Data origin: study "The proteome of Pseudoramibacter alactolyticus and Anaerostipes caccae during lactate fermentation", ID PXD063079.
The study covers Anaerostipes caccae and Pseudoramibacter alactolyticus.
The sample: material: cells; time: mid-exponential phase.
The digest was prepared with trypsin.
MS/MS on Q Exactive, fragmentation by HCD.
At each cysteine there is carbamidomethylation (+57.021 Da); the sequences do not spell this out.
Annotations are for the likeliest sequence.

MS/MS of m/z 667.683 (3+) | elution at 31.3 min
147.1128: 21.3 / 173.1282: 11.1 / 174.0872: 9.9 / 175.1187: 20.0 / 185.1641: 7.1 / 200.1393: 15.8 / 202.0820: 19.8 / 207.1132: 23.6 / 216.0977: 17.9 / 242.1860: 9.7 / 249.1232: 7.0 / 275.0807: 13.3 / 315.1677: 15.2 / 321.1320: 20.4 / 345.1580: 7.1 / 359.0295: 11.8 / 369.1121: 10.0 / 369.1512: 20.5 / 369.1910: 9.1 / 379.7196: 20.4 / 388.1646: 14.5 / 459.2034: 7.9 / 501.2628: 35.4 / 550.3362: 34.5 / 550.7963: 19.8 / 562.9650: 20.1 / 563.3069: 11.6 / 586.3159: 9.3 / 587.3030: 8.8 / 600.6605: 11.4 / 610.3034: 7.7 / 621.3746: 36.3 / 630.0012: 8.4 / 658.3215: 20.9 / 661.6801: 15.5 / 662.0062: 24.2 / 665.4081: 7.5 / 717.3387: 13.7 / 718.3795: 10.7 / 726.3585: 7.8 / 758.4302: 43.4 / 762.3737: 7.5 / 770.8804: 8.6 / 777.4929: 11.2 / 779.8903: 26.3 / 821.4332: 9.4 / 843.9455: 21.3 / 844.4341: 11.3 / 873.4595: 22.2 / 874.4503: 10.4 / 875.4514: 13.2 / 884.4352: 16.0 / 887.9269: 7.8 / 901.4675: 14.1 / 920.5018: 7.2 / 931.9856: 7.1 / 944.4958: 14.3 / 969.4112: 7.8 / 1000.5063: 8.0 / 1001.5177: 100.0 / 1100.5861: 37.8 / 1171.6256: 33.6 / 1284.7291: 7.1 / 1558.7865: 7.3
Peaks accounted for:
y1	175.1187
y4	550.3362
y5	621.3746
y6	758.4302
y6²⁺	379.7196
y7	873.4595
y8	944.4958
y9	1001.5177
y9²⁺	501.2628
y10	1100.5861
y10²⁺	550.7963
y11	1171.6256
y11²⁺	586.3159
y14	1558.7865
y14²⁺	779.8903
y15²⁺	843.9455
y15³⁺	562.9650
y16³⁺	600.6605
b2	202.0820
b3	315.1677
b6	717.3387
b8	901.4675
b14²⁺	726.3585
y14-H2O²⁺	770.8804
b8-NH3	884.4352
a2	174.0872
precursor-H2O³⁺	661.6801
precursor-NH3³⁺	662.0062
int(LK)	242.1860
int(NC)	275.0807
int(CLA)	345.1580
int(NCL)	388.1646
int(NCLA)	459.2034
Best candidate: NSLKNCLAVGADHAYLVR, 0.99
Calculated monoisotopic mass: 2000.0262 Da; Share of listed intensity explained: 66%; From protein: Electron transfer flavoprotein small subunit (etfB, B0MCQ5); Location: 68-85; Observed mass: 2000.027 Da; Residues the ladder does not order: N1-S2, N5-C6, Y15-V17